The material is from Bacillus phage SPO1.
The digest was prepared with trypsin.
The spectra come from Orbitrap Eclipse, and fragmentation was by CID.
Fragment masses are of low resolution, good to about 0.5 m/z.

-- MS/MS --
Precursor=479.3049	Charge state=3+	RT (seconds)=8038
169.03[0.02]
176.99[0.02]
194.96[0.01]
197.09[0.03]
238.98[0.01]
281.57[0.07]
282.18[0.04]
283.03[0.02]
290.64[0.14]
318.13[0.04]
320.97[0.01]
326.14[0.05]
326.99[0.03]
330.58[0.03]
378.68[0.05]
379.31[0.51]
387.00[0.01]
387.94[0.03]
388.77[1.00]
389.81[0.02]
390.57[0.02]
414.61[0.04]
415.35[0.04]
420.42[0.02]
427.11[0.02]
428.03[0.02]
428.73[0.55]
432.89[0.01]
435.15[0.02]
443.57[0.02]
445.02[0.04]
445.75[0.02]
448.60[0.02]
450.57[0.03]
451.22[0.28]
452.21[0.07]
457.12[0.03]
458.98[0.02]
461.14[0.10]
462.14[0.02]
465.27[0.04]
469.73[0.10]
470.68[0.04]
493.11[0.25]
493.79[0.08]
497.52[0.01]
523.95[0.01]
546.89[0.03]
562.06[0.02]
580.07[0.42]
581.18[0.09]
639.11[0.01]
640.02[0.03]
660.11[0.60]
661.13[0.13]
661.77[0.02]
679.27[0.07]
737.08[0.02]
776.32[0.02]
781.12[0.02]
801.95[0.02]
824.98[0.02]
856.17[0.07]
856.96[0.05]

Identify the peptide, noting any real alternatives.
(+304.21)-LELPVEK(+304.21) (prob. 0.99)

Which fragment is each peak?
388.77,y_4(2+)
660.11,b_3
428.73,b_5(2+)
379.31,b_4(2+)
580.07,y_2
451.22,y_1
493.11,b_6(2+)
290.64,y_2(2+)
661.13,b_3 13C
581.18,y_2 13C
679.27,y_3
452.21,y_1 13C
445.02,y_5(2+)
776.32,y_4

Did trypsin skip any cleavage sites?
None.

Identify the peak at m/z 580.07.
m/z 580.07 = y_2; the last 2 residues (EK), charge 1+.

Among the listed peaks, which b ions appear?
b3, b4, b5 and b6.